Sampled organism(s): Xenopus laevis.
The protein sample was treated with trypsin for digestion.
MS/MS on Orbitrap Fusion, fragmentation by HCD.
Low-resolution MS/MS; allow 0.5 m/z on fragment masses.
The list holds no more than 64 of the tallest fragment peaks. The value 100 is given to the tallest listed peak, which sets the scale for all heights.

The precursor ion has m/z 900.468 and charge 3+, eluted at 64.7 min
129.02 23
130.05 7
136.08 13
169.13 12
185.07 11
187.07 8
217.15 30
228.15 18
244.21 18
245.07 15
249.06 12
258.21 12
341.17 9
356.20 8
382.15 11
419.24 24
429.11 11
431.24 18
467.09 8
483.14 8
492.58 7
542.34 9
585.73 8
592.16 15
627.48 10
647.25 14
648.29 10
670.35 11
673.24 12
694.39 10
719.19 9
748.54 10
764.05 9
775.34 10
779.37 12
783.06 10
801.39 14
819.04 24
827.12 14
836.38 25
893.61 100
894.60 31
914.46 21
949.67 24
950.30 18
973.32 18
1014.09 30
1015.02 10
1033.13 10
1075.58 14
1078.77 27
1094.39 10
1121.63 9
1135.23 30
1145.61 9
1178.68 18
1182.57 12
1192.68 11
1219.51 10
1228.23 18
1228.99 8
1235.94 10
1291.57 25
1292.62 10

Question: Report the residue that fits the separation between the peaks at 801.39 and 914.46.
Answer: The distance between the peaks is 113.07, which fits the residue mass of leucine or isoleucine (L/I), 113.08.

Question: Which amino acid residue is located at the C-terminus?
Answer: The residue is lysine (K).

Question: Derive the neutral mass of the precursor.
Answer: Taking the proton mass 1.00728 off the m/z and then multiplying by 3 gives 2698.382 Da.

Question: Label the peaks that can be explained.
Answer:
217.15	a2
419.24	y4
431.24	b4 or y12^3
647.25	y6
673.24	b6
748.54	b14^2
775.34	y7
801.39	b7
893.61	y17^2
914.46	b8
950.30	y18^2
1014.09	y19^2
1075.58	y10
1078.77	y20^2
1135.23	y21^2
1182.57	b11
1192.68	y22^2
1228.23	y23^2
1291.57	y12
1292.62	y12 iso1

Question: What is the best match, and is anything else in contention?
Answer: LMADLEKLPGNLLSEDGKQEVSGQK
Confidence in the match: 99%